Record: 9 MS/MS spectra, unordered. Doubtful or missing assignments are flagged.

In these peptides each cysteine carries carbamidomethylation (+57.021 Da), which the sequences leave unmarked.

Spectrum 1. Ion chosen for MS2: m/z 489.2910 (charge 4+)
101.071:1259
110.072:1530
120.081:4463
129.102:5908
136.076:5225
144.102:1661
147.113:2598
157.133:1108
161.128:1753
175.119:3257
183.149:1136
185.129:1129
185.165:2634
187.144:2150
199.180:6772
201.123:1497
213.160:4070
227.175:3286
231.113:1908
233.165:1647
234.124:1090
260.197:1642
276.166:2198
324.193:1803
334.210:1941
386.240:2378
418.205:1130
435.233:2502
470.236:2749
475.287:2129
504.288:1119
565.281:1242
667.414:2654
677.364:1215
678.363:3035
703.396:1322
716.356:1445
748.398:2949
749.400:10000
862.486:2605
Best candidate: unidentified
Neutral mass: 1953.135 Da

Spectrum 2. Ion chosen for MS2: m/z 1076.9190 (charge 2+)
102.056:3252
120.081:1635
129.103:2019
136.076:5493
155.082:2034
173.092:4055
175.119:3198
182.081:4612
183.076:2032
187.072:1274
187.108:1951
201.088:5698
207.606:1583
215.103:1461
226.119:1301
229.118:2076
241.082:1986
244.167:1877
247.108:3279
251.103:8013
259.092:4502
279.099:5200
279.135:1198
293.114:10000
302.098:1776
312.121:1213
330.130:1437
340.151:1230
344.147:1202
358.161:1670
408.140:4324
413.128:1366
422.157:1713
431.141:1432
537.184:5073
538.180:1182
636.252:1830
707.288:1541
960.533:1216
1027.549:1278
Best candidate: no peptide assigned
Neutral mass: 2151.823 Da

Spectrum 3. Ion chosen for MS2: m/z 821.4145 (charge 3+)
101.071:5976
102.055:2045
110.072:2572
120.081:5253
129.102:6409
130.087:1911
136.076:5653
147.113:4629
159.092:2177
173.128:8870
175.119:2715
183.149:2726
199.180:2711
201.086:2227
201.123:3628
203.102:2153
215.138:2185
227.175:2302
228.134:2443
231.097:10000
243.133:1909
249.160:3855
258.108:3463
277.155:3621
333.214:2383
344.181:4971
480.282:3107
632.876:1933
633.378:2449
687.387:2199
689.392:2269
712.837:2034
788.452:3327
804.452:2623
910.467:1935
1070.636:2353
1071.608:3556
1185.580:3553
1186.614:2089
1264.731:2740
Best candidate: AELEKLDLSSDGESSLTLEQAVK (60%) or ISIAKGPHDESGERMFTIMGSAK (5%)
Neutral mass: 2461.222 Da
Peak identities, taking the likeliest candidate: {"y1": 147.113, "y7": 788.452, "b2": 201.086, "y1-H2O": 129.102, "y1-NH3": 130.087, "y11-H2O": 1186.614, "b5-H2O²⁺": 277.155, "imm(Q)": 101.071, "imm(E)": 102.055}

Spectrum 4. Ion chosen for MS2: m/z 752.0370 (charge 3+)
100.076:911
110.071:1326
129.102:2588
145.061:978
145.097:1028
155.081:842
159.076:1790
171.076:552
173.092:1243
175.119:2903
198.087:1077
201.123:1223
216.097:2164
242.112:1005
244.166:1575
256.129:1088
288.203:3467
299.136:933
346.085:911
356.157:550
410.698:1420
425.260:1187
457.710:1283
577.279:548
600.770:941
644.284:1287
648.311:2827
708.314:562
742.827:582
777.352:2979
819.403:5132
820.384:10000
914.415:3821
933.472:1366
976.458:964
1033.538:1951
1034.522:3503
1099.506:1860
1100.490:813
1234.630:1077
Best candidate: not identified
Neutral mass: 2253.089 Da

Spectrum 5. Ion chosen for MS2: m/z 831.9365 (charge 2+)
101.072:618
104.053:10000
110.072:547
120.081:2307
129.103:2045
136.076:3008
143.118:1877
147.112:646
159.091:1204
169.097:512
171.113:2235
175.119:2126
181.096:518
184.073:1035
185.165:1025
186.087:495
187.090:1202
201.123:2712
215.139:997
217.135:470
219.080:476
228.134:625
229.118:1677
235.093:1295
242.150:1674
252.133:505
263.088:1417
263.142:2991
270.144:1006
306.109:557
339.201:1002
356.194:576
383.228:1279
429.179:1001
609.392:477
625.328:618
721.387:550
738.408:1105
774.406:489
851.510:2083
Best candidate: unassigned
Neutral mass: 1661.858 Da

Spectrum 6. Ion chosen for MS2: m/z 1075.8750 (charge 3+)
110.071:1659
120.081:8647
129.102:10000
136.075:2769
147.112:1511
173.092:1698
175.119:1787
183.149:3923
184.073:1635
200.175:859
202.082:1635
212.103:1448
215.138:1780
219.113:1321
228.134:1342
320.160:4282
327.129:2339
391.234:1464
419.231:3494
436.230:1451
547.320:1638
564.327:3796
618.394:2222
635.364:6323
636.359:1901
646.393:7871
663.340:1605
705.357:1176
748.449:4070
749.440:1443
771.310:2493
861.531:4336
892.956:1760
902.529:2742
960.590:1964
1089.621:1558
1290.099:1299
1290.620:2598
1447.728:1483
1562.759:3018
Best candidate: unknown
Neutral mass: 3224.603 Da

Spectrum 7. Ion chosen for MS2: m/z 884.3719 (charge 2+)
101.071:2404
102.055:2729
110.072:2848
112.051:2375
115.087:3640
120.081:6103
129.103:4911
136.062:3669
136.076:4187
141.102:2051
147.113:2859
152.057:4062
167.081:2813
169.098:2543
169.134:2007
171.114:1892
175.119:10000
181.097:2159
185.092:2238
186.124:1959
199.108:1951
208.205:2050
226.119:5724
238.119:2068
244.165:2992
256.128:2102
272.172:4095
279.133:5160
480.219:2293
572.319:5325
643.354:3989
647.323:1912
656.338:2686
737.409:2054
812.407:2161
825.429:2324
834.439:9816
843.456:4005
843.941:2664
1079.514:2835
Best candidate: no confident match
Neutral mass: 1766.729 Da

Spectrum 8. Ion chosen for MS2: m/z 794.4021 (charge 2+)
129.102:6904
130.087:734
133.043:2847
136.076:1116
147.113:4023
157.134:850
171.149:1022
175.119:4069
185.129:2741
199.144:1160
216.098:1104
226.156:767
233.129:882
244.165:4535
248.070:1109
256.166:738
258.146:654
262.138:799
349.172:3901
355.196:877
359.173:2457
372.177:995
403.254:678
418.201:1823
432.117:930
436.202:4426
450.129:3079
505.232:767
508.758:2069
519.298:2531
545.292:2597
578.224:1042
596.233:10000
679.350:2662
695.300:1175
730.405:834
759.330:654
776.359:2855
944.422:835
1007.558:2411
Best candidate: ALAPYKEDETPEPK (70%)
Neutral mass: 1586.790 Da
Peak identities: {"y1": 147.113, "y2": 244.165, "y8": 944.422, "b2": 185.129, "b3": 256.166, "y1-H2O": 129.102, "y1-NH3": 130.087, "y2-H2O": 226.156, "y3-H2O": 355.196, "a2": 157.134, "imm(Y)": 136.076}

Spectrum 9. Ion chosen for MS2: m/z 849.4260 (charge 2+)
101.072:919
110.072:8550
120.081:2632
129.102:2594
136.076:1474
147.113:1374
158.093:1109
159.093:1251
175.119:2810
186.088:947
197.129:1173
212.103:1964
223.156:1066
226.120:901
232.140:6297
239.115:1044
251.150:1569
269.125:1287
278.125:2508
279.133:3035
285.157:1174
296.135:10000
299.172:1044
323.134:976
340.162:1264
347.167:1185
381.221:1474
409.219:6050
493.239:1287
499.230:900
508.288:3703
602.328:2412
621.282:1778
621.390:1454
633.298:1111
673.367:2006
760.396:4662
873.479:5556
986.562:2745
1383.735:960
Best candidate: no reliable match
Neutral mass: 1696.837 Da

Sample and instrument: Organism(s): Neurospora crassa. Proteins were cut into peptides with trypsin. The mass spectrometer was Q Exactive.